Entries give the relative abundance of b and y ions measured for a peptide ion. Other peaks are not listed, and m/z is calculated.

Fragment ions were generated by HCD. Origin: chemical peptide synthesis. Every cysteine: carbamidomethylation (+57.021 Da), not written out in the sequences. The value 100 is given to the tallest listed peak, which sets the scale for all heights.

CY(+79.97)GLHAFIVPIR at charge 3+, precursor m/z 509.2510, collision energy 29
175.119   20.0% y1;
193.132   11.0% y3^2+;
288.203   4.0% y2;
356.120   77.0% b5^2+;
385.256   100.0% y3;
391.638   49.0% b6^2+;
461.089   4.0% b3;
465.172   37.0% b7^2+;
476.790   6.0% y8^2+;
484.324   66.0% y4;
521.714   11.0% b8^2+;
561.843   15.0% y10^2+;
574.173   5.0% b4;
597.408   74.0% y5;
683.358   27.0% y11^2+;
711.232   17.0% b5;
744.477   65.0% y6;
782.269   20.0% b6;
815.514   33.0% y7;
929.338   18.0% b7;
1042.422   5.0% b8

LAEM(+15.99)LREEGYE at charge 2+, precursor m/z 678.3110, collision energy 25
148.060   100.0% y1;
185.128   65.0% b2;
311.124   57.0% y2;
314.171   22.0% b3;
368.145   23.0% y3;
430.221   3.0% b7^2+;
461.206   18.0% b4;
494.742   12.0% b8^2+;
497.188   7.0% y4;
521.729   2.0% y8^2+;
523.253   44.0% b9^2+;
574.291   9.0% b5;
586.250   35.0% y9^2+;
604.784   47.0% b10^2+;
621.769   13.0% y10^2+;
626.230   7.0% y5;
730.392   19.0% b6;
782.332   36.0% y6;
859.434   16.0% b7;
895.416   30.0% y7;
988.477   48.0% b8;
1042.451   31.0% y8;
1045.498   89.0% b9;
1171.494   51.0% y9;
1208.562   42.0% b10;
1242.531   33.0% y10

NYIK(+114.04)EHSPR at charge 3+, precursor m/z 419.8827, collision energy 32
175.119   22.0% y1;
248.635   12.0% y4^2+;
272.172   34.0% y2;
278.114   11.0% b2;
313.156   4.0% y5^2+;
359.204   55.0% y3;
391.198   4.0% b3;
434.225   72.0% y6^2+;
490.767   100.0% y7^2+;
496.263   79.0% y4;
572.299   34.0% y8^2+;
625.305   79.0% y5;
867.443   36.0% y6;
980.527   3.0% y7

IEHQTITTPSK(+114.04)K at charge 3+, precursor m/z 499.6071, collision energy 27
147.113   3.0% y1;
243.134   2.0% b2;
287.171   46.0% y4^2+;
305.153   3.0% b5^2+;
337.695   10.0% y5^2+;
361.695   3.0% b6^2+;
380.193   3.0% b3;
389.251   6.0% y2;
412.219   6.0% b7^2+;
462.743   4.0% b8^2+;
476.283   12.0% y3;
508.251   5.0% b4;
573.336   100.0% y4;
609.299   24.0% b5;
627.844   3.0% y10^2+;
674.383   17.0% y5;
722.383   16.0% b6;
775.431   20.0% y6;
823.431   8.0% b7;
924.479   4.0% b8

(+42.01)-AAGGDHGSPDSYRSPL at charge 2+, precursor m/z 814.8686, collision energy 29
185.092   17.0% b2;
229.155   34.0% y2;
242.114   12.0% b3;
299.135   5.0% b4;
316.187   12.0% y3;
414.162   2.0% b5;
472.288   13.0% y4;
551.221   60.0% b6;
635.351   11.0% y5;
657.279   35.0% b13^2+;
665.805   11.0% y12^2+;
694.315   16.0% y13^2+;
695.274   64.0% b8;
700.795   30.0% b14^2+;
722.383   77.0% y6;
722.826   40.0% y14^2+;
749.321   21.0% b15^2+;
758.345   83.0% y15^2+;
837.410   6.0% y7;
907.354   29.0% b10;
934.463   100.0% y8;
994.386   4.0% b11;
1021.495   35.0% y9;
1078.516   85.0% y10;
1157.449   3.0% b12;
1215.575   13.0% y11;
1313.551   3.0% b13;
1330.602   3.0% y12;
1387.624   3.0% y13;
1400.583   2.0% b14;
1444.645   3.0% y14

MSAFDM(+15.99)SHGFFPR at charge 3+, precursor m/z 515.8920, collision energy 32
175.119   16.0% y1;
219.080   23.0% b2;
272.172   37.0% y2;
290.117   3.0% b3;
380.698   26.0% y6^2+;
419.240   27.0% y3;
424.214   8.0% y7^2+;
497.732   31.0% y8^2+;
555.245   59.0% y9^2+;
566.309   16.0% y4;
623.330   100.0% y5;
628.779   70.0% y10^2+;
664.298   57.0% y11^2+;
707.814   66.0% y12^2+;
760.389   41.0% y6;
847.421   49.0% y7;
994.456   12.0% y8;
1109.483   13.0% y9

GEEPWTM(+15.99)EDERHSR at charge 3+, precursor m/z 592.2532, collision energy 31
175.119   3.0% y1;
187.071   42.0% b2;
278.159   2.0% y4^2+;
316.114   6.0% b3;
342.680   23.0% y5^2+;
399.210   2.0% y3;
400.194   3.0% y6^2+;
464.715   4.0% y7^2+;
538.233   11.0% y8^2+;
555.311   2.0% y4;
588.757   39.0% y9^2+;
681.796   34.0% y10^2+;
684.354   5.0% y5;
730.323   100.0% y11^2+;
794.844   17.0% y12^2+

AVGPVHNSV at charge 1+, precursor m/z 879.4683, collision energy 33
228.134   7.0% b3;
319.161   5.0% y3;
325.187   11.0% b4;
424.255   9.0% b5;
456.220   100.0% y4;
555.289   6.0% y5;
561.314   64.0% b6;
652.341   21.0% y6;
675.357   35.0% b7;
709.363   56.0% y7;
762.389   14.0% b8;
808.431   6.0% y8

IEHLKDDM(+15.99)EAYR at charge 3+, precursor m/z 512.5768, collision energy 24
175.119   2.5% y1;
243.134   21.3% b2;
338.182   3.8% y2;
343.152   2.5% y5^2+;
380.193   13.8% b3;
400.666   1.3% y6^2+;
409.219   8.8% y3;
426.217   10.0% b7^2+;
493.277   3.8% b4;
499.734   2.5% b8^2+;
522.227   12.5% y8^2+;
538.262   10.0% y4;
564.255   3.8% b9^2+;
578.769   32.5% y9^2+;
599.774   2.5% b10^2+;
647.298   100.0% y10^2+;
685.297   6.2% y5;
711.820   28.8% y11^2+;
800.324   1.3% y6;
915.351   2.5% y7;
1043.446   3.8% y8

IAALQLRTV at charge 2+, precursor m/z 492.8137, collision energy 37
118.086   3.0% y1;
185.128   100.0% b2;
219.134   5.0% y2;
256.166   40.0% b3;
365.235   2.0% y6^2+;
369.250   2.0% b4;
375.235   14.0% y3;
488.319   39.0% y4;
497.308   1.0% b5;
616.378   76.0% y5;
729.462   45.0% y6;
766.493   1.0% b7;
800.499   99.0% y7;
871.536   53.0% y8

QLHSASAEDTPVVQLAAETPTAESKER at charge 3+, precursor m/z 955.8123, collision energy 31
175.119   12.0% y1;
242.150   10.0% b2;
304.162   3.0% y2;
379.209   15.0% b3;
432.257   2.0% y3;
459.238   16.0% y8^2+;
466.241   4.0% b4;
470.212   4.0% b9^2+;
509.762   10.0% y9^2+;
519.289   19.0% y4;
520.736   17.0% b10^2+;
537.278   5.0% b5;
569.262   22.0% b11^2+;
574.283   3.0% y10^2+;
609.802   24.0% y11^2+;
618.796   30.0% b12^2+;
624.310   6.0% b6;
645.320   8.0% y12^2+;
648.331   7.0% y5;
668.331   69.0% b13^2+;
695.347   7.0% b7;
701.862   3.0% y13^2+;
719.368   6.0% y6;
732.360   17.0% b14^2+;
765.892   4.0% y14^2+;
788.902   8.0% b15^2+;
815.426   7.0% y15^2+;
820.416   7.0% y7;
824.420   12.0% b16^2+;
913.486   3.0% y17^2+;
917.469   100.0% y8;
939.417   13.0% b9;
964.010   2.0% y18^2+;
1018.516   50.0% y9;
1040.464   42.0% b10;
1086.045   1.0% y20^2+;
1137.517   2.0% b11;
1147.559   44.0% y10;
1165.079   2.0% y22^2+;
1200.598   8.0% y23^2+;
1218.596   73.0% y11;
1236.585   15.0% b12;
1244.114   3.0% y24^2+;
1289.633   73.0% y12;
1312.644   2.0% y25^2+;
1335.654   16.0% b13;
1402.717   30.0% y13;
1463.713   3.0% b14;
1530.776   16.0% y14;
1629.844   8.0% y15;
1825.965   3.0% y17

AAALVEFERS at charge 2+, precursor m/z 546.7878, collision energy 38
106.050   13.0% y1;
143.081   75.0% b2;
214.119   100.0% b3;
262.151   19.0% y2;
327.203   17.0% b4;
391.194   9.0% y3;
538.262   37.0% y4;
667.305   85.0% y5;
766.373   96.0% y6;
879.457   33.0% y7;
950.494   25.0% y8

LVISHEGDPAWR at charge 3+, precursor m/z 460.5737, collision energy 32
175.119   7.0% y1;
213.160   17.0% b2;
265.148   5.0% y4^2+;
361.198   5.0% y2;
432.235   4.0% y3;
484.223   49.0% y8^2+;
527.739   40.0% y9^2+;
529.288   100.0% y4;
584.281   30.0% y10^2+;
633.815   13.0% y11^2+;
644.315   3.0% y5;
701.337   26.0% y6;
830.379   35.0% y7;
851.426   2.0% b8;
967.438   5.0% y8;
1054.470   7.0% y9

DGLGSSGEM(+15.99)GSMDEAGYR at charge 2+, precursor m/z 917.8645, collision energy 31
173.056   9.0% b2;
175.119   31.0% y1;
286.140   37.0% b3;
338.182   15.0% y2;
343.161   30.0% b4;
395.204   75.0% y3;
430.193   20.0% b5;
466.241   69.0% y4;
517.225   6.0% b6;
566.724   16.0% y10^2+;
574.247   2.0% b7;
595.283   63.0% y5;
659.756   6.0% y12^2+;
703.289   30.0% b8;
710.310   55.0% y6;
746.788   10.0% y14^2+;
775.298   17.0% y15^2+;
831.840   13.0% y16^2+;
841.351   37.0% y7;
850.325   6.0% b9;
928.383   32.0% y8;
985.404   100.0% y9;
1132.440   92.0% y10;
1261.482   24.0% y11;
1318.504   62.0% y12;
1405.536   46.0% y13;
1492.568   13.0% y14;
1549.589   21.0% y15